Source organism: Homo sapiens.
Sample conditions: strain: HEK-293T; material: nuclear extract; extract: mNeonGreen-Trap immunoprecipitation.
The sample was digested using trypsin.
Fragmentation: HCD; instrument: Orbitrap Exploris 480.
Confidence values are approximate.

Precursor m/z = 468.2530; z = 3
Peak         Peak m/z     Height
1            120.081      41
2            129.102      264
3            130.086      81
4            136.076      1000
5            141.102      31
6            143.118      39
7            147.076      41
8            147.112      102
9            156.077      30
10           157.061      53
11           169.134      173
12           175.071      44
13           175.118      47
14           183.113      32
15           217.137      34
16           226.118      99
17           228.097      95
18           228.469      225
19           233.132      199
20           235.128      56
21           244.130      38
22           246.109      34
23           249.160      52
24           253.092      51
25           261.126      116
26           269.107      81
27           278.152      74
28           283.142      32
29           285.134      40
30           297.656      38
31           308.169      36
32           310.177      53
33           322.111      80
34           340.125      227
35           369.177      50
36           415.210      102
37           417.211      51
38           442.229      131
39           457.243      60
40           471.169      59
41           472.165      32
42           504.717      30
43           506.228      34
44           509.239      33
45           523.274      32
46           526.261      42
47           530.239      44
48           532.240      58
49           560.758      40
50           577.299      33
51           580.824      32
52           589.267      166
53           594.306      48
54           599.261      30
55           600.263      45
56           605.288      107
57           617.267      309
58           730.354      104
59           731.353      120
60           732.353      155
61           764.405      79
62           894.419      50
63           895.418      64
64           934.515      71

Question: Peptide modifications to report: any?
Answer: No.

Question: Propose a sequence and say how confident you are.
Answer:
1. KDPQGLGLHFYK | confident, 99%

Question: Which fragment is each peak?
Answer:
m/z 120.081: immonium F
m/z 129.102: y1-H2O
m/z 130.086: y1-NH3
m/z 136.076: immonium Y
m/z 147.076: y2-NH3(2+)
m/z 147.112: y1
m/z 226.118: b2-H2O
m/z 235.128: b4(2+)
m/z 244.130: b2
m/z 283.142: int. PQG
m/z 297.656: y4(2+)
m/z 308.169: int. GLH
m/z 310.177: y2
m/z 457.243: y3
m/z 509.239: b5-NH3
m/z 523.274: y9-NH3(2+)
m/z 526.261: b5
m/z 594.306: y4
m/z 764.405: y6
m/z 934.515: y8
Apparently also in the isolation window: M(ox)LSSAYISDHMK [z=3] - b2 261.126, y2 278.152, y3 415.210, b5 506.228, y4 530.239, y5 617.267, y6 730.354